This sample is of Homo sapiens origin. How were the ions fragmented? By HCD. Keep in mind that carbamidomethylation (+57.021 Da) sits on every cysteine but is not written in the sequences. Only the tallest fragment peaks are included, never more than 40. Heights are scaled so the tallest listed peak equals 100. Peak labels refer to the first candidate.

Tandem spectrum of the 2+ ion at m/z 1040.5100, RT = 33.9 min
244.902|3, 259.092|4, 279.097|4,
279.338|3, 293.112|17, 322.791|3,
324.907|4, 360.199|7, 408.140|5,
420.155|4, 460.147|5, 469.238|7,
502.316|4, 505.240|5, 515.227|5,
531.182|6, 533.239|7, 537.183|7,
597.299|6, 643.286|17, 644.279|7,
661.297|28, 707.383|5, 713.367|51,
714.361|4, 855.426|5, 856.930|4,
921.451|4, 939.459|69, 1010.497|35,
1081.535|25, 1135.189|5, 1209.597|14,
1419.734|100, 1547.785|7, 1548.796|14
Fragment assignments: 360.199 y3+ | 420.155 b5+ | 469.238 b6-CH4SO+ | 505.240 a6+ | 515.227 b6-H2O+ | 533.239 b6+ | 597.299 b7-CH4SO+ | 643.286 b7-H2O+ | 644.279 b7-NH3+ | 661.297 b7+ | 713.367 y7+ | 921.451 y9-H2O+ | 939.459 y9+ | 1010.497 y10+ | 1081.535 y11+ | 1209.597 y12+ | 1419.734 y14+ | 1547.785 y15+
Best match: GSGM[+15.9949]ALQPLQAAPEPGAQGQR
Assignment confidence: 0.90
Theoretical neutral mass: 2079.0167 Da
Precursor mass error: -5.4 ppm
Explained intensity: 79%
Protein match: Zinc transporter ZIP5 (SLC39A5, Q6ZMH5)
Protein positions: 335-355